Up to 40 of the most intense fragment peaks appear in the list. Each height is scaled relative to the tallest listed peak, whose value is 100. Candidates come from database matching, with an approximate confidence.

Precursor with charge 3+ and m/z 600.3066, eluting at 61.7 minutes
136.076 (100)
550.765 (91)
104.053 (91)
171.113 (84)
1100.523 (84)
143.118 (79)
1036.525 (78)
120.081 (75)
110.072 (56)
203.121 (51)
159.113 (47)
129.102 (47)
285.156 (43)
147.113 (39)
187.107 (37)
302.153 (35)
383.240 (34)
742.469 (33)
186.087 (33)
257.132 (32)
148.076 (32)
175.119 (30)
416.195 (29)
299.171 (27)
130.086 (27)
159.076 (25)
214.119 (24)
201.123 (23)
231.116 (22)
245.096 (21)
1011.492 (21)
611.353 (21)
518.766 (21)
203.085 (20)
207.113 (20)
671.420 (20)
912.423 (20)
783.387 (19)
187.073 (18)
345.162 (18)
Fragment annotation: 147.113 is y1 | 383.240 is y3 | 611.353 is y5 | 1100.523 is y9 | 550.765 is y9++ | 171.113 is b2 | 302.153 is b3 | 129.102 is y1-H2O | 130.086 is y1-NH3 | 1036.525 is y9-CH4SO | 518.766 is y9-CH4SO++ | 143.118 is a2 | 285.156 is int VNA | 299.171 is int NAI | 345.162 is int MVN | 416.195 is int AMVN | 104.053 is M immonium | 110.072 is H immonium
Best hit: VAMVNAIPMNM[+15.9949]LDHVK [uncertain]; alternatively VAMVNAIPM[+15.9949]NMLDHVK [uncertain]
Too few site-determining ions to place the modification firmly.
Protein match: FACT complex subunit spt16 (dre4, Q8IRG6)
Protein positions: 874-889

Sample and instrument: Material from Drosophila melanogaster was analysed. Enzyme: trypsin. Fragmentation: HCD; instrument: Q Exactive.